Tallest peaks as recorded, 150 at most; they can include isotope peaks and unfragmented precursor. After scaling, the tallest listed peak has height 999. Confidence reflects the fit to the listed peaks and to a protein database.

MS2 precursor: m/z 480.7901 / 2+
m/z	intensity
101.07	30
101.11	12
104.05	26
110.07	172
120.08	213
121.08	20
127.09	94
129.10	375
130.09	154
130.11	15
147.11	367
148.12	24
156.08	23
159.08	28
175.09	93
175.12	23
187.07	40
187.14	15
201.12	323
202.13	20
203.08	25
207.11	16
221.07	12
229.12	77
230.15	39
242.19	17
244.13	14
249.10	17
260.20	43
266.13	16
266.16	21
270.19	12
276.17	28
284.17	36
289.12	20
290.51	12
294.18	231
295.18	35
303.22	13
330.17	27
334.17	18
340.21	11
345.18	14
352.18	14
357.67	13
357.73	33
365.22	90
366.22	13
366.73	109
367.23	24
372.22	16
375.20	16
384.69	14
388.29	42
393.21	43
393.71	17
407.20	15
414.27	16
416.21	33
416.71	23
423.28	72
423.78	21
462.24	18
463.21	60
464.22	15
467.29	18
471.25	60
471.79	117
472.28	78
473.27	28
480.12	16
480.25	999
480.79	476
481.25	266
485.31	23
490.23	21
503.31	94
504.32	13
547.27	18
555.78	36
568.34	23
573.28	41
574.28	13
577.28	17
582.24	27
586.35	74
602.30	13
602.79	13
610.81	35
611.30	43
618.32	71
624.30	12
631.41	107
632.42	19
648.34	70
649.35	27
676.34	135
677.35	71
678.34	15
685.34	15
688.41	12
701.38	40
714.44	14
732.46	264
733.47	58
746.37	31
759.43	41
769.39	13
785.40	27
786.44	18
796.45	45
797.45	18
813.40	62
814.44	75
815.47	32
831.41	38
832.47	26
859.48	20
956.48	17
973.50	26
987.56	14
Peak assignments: y1 (147.11); y2 (260.20); y3 (388.29); y4 (503.31); y5 (631.41); y6 (732.46); y6^2 (366.73); y7^2 (423.28); b2 (229.12); b3 (330.17); b5 (573.28); b6 (701.38); y1-18 (129.10); y1-17 (130.09); y2-18 (242.19); y4-18 (485.31); y6-18 (714.44); y6-18^2 (357.73); y7-18^2 (414.27); b7-18 (796.45); a2 (201.12); prec-18^2 (471.79); prec-17^2 (472.28); prec^2 (480.79); internal TKD (345.18); internal KDK (372.22); internal TKDK (473.27); imm K (101.11); y1-18 iso1 (130.11); y1 iso1 (148.12); a2 iso1 (202.13); y6^2 iso1 (367.23); y7^2 iso1 (423.78); y5 iso1 (632.42); y6 iso1 (733.47); b7-18 iso1 (797.45)
Best candidate: DLTKDKIK, firm
PTMs: none
Theoretical neutral mass: 959.5651 Da
Error: +0.5 ppm
Bond coverage: 7 of 7
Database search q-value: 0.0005
Protein: PpiC-type peptidyl-prolyl cis-trans isomerase (Amuc_0289, B2UMS5)
Order taken from the database: none

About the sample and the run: Organism(s): Akkermansia muciniphila ATCC BAA-835. Sample details: strain: MucT (ATCC BAA-835); material: cells; medium: basal medium; treatment: vehicle control; time: 12 h. The proteins had been digested by trypsin. Acquisition: HCD on Orbitrap Exploris 480.